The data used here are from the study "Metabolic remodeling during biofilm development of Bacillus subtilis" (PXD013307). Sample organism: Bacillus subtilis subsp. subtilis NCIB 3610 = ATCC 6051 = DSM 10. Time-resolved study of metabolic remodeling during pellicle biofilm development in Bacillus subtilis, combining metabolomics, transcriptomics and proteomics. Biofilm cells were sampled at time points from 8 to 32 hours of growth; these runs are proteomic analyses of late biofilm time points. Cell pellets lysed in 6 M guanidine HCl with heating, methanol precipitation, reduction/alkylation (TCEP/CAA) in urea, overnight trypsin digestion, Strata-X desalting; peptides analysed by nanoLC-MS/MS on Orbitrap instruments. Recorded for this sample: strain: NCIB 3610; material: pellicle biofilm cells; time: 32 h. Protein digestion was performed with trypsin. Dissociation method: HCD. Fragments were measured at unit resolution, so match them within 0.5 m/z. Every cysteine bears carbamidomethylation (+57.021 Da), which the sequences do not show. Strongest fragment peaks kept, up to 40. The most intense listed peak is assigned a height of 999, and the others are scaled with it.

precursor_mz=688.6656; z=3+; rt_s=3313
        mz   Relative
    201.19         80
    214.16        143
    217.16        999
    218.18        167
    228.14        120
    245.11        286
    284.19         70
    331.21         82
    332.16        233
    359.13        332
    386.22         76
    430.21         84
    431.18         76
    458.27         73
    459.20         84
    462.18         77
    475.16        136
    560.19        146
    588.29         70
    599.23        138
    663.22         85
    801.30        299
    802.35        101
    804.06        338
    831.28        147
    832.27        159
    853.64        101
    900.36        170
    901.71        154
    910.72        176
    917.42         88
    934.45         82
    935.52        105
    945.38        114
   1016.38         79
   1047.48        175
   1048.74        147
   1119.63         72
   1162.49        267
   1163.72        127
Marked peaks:
- 331.21: y_3
- 462.18: y_4
- 599.23: y_5
- 801.30: y_7
- 900.36: y_8
- 1047.48: y_9
- 1162.49: y_10
- 804.06: y_14++
- 853.64: y_15++
- 910.72: y_16++
- 245.11: b_2
- 359.13: b_3
- 458.27: b_4
- 201.19: y_2-NH3
- 217.16: a_2
- 430.21: a_4
- 802.35: y_7 isotope
ID: MLNVSEDIDFVSDHMLAK (prob. 99%)
Formula: C89H142N22O30S2; Calculated mass: 2062.9704 Da; Intensity explained: 58%; Bonds covered: 10 of 17; Protein match: Polyketide biosynthesis cytochrome P450 PksS (pksS, O31785); Protein positions: 77-94; Species: Bacillus subtilis; Neutral mass: 2062.975 Da